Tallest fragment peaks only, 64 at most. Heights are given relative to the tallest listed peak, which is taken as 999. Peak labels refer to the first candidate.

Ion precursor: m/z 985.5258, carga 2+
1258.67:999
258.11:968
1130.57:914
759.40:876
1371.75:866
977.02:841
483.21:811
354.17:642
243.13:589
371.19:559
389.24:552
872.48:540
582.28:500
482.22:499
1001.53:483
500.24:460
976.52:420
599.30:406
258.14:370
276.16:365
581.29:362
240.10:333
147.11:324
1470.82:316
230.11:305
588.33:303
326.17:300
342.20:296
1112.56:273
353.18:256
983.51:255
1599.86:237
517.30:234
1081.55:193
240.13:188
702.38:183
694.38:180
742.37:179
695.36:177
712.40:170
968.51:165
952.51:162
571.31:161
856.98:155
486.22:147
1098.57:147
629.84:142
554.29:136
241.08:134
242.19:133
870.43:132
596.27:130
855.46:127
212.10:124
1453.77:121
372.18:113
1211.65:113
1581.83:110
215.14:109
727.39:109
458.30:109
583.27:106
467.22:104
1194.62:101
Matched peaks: y1 at 147.11, internal-EI-28 at 215.14, a2 at 230.11, b2-18 at 240.10, b2-17 at 241.08, internal-LK at 242.19, internal-EI at 243.13, b2 at 258.11, y2-18 at 258.14, y2 at 276.16, internal-IEV at 342.20, b3-18 at 353.18, b3-17 at 354.17, b3 at 371.19, internal-EIE at 372.18, y3 at 389.24, b4-18 at 482.22, b4-17 at 483.21, b4 at 500.24, y4 at 517.30, y5-17 at 571.31, b5-18 at 581.29, b5-17 at 582.28, y5 at 588.33, b5 at 599.30, y11^2 at 629.84, b6-18 at 694.38, b6-17 at 695.36, y6 at 702.38, b13^2 at 727.39, y7-17 at 742.37, y7 at 759.40, y8-17 at 855.46, y15^2 at 856.98, y8 at 872.48, b8-17 at 952.51, p-18^2 at 976.52, p-17^2 at 977.02, y9-18 at 983.51, y9 at 1001.53, b9-17 at 1081.55, b9 at 1098.57, y10-18 at 1112.56, y10 at 1130.57, b10-17 at 1194.62, b10 at 1211.65, y11 at 1258.67, y12 at 1371.75, y13 at 1470.82, y14 at 1599.86
Rank 1: QEIEVLKEEIGNAQLEK (99%)
Calculated mass: 1969.0368 Da
Intensity explained: 90%
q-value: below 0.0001
Protein match: Kinectin (Ktn1, Q61595)
Protein positions: 839-855

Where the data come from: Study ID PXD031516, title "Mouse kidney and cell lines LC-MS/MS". The sample under study is from Mus musculus. Conditions of this sample: genotype: wild type. Cleaved with trypsin. Dissociation method: HCD.